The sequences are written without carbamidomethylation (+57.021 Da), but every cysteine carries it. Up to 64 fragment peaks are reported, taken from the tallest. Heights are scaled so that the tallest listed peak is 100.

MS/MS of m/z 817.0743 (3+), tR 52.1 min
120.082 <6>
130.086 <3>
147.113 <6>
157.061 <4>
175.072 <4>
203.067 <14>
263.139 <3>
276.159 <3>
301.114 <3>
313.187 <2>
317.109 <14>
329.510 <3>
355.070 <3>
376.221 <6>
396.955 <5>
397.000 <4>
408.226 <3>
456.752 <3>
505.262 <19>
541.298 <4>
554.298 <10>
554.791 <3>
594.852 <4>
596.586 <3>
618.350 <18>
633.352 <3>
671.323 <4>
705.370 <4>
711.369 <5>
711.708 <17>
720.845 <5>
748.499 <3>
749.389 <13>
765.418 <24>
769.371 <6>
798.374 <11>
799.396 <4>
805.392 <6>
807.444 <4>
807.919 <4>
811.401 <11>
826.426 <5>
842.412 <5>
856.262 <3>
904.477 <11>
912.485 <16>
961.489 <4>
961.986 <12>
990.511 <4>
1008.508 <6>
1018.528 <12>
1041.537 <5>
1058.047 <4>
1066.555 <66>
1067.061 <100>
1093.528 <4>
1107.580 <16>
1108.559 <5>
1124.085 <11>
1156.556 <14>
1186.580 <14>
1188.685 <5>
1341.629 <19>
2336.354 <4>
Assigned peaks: 1067.061 (y18^2+ isotope), 1066.555 (y18^2+), 765.418 (y6), 1341.629 (y11), 505.262 (y4), 618.350 (y5), 912.485 (y7), 1107.580 (b10), 1156.556 (y9), 317.109 (b3), 203.067 (b2), 749.389 (y19^3+), 961.986 (y16^2+ isotope), 798.374 (b7), 554.298 (b10^2+), 120.082 (F immonium), 1008.508 (b9), 376.221 (y3), 147.113 (y1), 1041.537 (y8), 842.412 (b15^2+), 720.845 (y12^2+), 990.511 (b9-H2O), 175.072 (a2), 1058.047 (y18-NH3^2+), 961.489 (y16^2+), 671.323 (y11^2+), 301.114 (GQD internal), 130.086 (y1-NH3), 456.752 (y7^2+)
Best hit: SDNPLDRPLVGQDEFFLEQTK picked at isotope +1 (60%) / SDNPLDRPLVGQ[+0.9840]DEFFLEQTK (30%)
From protein: Ribosome biogenesis protein NOP53 (NOP53, Q9NZM5); Protein positions: 198-218

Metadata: Organism: Homo sapiens. Fragmentation = HCD.